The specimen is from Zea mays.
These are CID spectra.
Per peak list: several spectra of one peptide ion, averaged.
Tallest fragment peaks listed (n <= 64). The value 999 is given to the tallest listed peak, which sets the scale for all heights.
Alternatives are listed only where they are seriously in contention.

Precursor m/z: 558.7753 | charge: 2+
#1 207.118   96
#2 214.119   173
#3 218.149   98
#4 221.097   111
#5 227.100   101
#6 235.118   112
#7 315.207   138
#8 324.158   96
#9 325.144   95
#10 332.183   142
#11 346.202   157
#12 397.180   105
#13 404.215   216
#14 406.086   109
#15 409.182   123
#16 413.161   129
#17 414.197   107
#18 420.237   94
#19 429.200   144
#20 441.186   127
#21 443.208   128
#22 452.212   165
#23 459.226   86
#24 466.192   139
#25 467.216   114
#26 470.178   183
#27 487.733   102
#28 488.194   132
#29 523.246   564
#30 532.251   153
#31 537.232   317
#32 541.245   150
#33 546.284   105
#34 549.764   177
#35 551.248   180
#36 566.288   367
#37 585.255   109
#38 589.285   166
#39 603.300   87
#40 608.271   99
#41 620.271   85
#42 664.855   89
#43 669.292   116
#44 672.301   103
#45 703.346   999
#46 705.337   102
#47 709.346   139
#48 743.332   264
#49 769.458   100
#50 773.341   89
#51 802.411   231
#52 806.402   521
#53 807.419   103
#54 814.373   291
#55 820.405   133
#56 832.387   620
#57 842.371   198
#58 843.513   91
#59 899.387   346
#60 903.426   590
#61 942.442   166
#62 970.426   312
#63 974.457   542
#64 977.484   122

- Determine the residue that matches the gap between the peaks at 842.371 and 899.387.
  The gap is 57.016, which matches glycine (G), residue mass 57.021.

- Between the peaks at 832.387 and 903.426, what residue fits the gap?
  The gap is 71.039, which matches alanine (A), residue mass 71.037.

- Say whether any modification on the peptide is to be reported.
  No, none.

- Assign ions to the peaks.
  y2 = 218.149; y4 = 346.202; y6 = 566.288; y7 = 703.346; y8 = 832.387; y9 = 903.426; y9^2 = 452.212; y10 = 974.457; y10^2 = 487.733; y11^2 = 523.246; b3 = 214.119; b5 = 414.197; b6 = 551.248; b7 = 608.271; b9 = 842.371; b10 = 899.387; b11 = 970.426; y8-H2O = 814.373; y9-H2O^2 = 443.208; b10-H2O^2 = 441.186; a11 = 942.442; precursor-H2O^2 = 549.764; int. AAEH = 409.182

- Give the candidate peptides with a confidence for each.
  AAAAEHGYAGAK
ID confidence: 99%

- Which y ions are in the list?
  y2, y4, y6, y7, y8, y9, y10 and y11.